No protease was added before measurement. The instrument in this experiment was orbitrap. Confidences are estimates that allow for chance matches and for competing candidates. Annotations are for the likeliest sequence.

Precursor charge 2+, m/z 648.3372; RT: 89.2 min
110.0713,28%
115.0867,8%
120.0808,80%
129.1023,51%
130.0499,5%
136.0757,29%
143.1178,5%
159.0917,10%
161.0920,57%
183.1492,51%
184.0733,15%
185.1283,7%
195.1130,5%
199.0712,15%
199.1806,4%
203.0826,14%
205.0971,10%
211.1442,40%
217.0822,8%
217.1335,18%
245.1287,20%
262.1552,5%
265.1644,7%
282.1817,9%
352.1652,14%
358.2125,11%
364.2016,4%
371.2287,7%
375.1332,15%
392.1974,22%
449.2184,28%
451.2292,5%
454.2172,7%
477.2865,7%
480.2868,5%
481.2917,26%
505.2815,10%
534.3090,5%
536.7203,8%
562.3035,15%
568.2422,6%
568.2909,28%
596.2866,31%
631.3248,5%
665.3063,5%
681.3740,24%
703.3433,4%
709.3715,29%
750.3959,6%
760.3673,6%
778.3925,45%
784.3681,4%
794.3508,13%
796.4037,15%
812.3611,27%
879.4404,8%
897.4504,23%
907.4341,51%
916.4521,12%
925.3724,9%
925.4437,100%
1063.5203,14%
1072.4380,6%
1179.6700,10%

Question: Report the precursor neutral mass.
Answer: 1294.660 Da, which is the difference m/z − 1.00728 multiplied by 2.

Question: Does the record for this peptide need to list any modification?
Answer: No reportable modification.

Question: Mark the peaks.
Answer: immonium F 120.0808; y2 161.0920; a2 183.1492; int(LA) 185.1283; int(SE-H2O) 199.0712; int(FG) 205.0971; b2 211.1442; int(SE) 217.0822; int(PF-CO) 217.1335; int(PF) 245.1287; int(PLA) 282.1817; int(FFG) 352.1652; b3 358.2125; y4 371.2287; int(PFF) 392.1974; int(PFFG) 449.2184; a4 477.2865; b4 505.2815; a5 534.3090; b5 562.3035; int(PFFGF) 596.2866; a6 681.3740; b6 709.3715; b7-H2O 778.3925; b7 796.4037; a8 897.4504; b8-H2O 907.4341; b8 925.4437

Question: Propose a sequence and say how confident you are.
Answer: LPFFGFSEPLAA, probability 0.99

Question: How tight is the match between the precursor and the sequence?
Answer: Calc. m/z 648.3372, error +0.1 ppm.